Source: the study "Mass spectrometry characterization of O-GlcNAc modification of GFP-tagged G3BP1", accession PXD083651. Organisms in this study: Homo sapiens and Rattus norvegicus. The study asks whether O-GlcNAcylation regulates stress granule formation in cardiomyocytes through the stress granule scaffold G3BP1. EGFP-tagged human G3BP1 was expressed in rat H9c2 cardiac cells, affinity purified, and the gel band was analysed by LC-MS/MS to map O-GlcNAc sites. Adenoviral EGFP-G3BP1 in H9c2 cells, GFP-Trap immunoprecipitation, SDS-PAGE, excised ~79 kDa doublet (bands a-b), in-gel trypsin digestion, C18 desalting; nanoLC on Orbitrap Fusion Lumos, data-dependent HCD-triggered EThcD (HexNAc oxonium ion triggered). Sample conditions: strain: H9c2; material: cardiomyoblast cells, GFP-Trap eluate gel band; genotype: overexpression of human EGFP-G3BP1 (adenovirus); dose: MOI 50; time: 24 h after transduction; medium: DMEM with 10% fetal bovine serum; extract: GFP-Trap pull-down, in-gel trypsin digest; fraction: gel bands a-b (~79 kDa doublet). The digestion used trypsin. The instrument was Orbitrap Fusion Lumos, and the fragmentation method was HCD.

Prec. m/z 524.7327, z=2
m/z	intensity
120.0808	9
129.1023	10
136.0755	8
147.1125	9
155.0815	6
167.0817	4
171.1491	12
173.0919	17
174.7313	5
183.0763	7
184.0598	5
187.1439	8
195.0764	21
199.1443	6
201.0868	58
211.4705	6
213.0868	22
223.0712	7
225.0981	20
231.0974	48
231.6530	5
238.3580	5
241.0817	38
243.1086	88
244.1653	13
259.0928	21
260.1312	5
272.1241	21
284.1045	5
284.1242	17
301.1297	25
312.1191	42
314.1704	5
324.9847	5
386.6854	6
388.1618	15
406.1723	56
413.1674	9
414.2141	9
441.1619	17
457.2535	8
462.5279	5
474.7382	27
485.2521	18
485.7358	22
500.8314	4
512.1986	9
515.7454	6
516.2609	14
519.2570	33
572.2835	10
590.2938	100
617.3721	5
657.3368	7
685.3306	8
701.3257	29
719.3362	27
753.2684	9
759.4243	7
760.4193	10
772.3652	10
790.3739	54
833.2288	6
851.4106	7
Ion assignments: 136.0755 = immonium Y, 173.0919 = internal EA-CO, 183.0763 = internal EA-H2O, 201.0868 = internal EA, 225.0981 = y(2)-H2O, 231.0974 = a(2), 241.0817 = b(2)-H2O, 243.1086 = y(2), 259.0928 = b(2), 260.1312 = y(4)(2+), 272.1241 = internal AEA, 301.1297 = internal YH, 312.1191 = b(3)-H2O, 314.1704 = internal EAL, 386.6854 = y(7)-H2O(2+), 388.1618 = y(3)-H2O, 406.1723 = y(3), 414.2141 = internal LYH, 441.1619 = b(4)-H2O, 485.2521 = internal ALYH, 512.1986 = b(5)-H2O, 519.2570 = y(4), 572.2835 = y(5)-H2O, 590.2938 = y(5), 701.3257 = y(6)-H2O, 719.3362 = y(6), 772.3652 = y(7)-H2O, 790.3739 = y(7)
ID: EEAEALYHS
Confidence: 99%
Next best: none found
PTMs: none | Elemental formula: C45H65N11O18 | Monoisotopic mass: 1047.4509 Da | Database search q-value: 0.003 | Organism: Homo sapiens